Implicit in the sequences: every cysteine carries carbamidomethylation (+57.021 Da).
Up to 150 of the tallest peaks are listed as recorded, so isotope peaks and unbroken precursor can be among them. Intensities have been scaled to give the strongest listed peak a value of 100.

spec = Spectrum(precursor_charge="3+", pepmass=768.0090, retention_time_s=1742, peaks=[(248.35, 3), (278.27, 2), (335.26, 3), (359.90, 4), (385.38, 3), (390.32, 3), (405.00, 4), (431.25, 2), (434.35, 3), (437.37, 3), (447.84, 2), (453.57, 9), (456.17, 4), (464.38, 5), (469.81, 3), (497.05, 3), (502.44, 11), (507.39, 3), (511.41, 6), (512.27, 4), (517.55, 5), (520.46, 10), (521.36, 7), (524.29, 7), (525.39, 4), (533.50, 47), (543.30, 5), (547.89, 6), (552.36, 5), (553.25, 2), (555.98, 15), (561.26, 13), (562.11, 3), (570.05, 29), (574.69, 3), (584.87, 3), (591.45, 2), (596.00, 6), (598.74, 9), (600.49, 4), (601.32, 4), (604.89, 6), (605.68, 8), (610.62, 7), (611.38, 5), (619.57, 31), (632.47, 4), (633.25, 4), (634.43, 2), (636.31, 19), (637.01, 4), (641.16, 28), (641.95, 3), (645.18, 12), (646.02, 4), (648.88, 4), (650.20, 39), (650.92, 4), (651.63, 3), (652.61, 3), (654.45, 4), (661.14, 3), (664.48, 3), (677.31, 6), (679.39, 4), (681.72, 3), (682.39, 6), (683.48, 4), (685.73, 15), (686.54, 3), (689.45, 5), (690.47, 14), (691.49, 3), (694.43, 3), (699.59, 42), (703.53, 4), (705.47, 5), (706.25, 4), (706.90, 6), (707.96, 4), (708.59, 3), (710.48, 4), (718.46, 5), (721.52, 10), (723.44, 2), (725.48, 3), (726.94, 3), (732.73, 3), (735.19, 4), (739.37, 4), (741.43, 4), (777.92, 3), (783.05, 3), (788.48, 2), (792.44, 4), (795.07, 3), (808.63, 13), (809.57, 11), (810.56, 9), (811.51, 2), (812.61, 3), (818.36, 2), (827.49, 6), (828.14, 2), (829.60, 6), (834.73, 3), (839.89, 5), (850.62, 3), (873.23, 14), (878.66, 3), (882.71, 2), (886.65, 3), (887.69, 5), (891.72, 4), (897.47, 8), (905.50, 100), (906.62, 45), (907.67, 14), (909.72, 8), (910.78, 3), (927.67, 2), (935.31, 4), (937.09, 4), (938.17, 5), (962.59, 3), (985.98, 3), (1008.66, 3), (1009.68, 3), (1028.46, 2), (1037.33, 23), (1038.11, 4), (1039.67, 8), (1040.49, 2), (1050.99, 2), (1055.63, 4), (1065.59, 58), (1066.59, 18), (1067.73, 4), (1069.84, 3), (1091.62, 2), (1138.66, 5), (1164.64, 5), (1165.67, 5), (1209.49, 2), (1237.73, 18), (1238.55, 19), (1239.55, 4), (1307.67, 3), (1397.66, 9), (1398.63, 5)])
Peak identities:
434.35,y4+
650.20,y6+
721.52,y7+
808.63,y8+
905.50,y9+
453.57,y9++
1065.59,y10+
533.50,y10++
1164.64,y11+
605.68,y17+++
1037.33,y19++
741.43,b6+
1039.67,b9+
520.46,b9++
1138.66,b10+
570.05,b10++
1237.73,b11+
619.57,b11++
1397.66,b12+
699.59,b12++
690.47,b12-H2O++
906.62,y9+ isotope
1040.49,b9+ isotope
1066.59,y10+ isotope
1165.67,y11+ isotope
1398.63,b12+ isotope
Likeliest peptide: TQVCDHPSNVVCPSAESASTR, 0.99
PTMs: only the fixed ones
Calculated mass: 2301.0114 Da
Error: -2.7 ppm
Matched intensity: 48%
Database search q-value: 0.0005
Measured neutral mass: 2301.005 Da
Order not shown by the fragments: T1-Q2, V3-C4, D5-H6, P7-N9, E16-S17, A18-R21

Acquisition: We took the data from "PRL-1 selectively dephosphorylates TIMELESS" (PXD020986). The sample was taken from Drosophila melanogaster. Sample conditions: strain: S2; material: cells, immunoprecipitated gel band. The protease used was trypsin. The spectra come from LTQ Orbitrap Elite, and fragmentation was by CID. Low-resolution MS/MS; allow 0.5 m/z on fragment masses.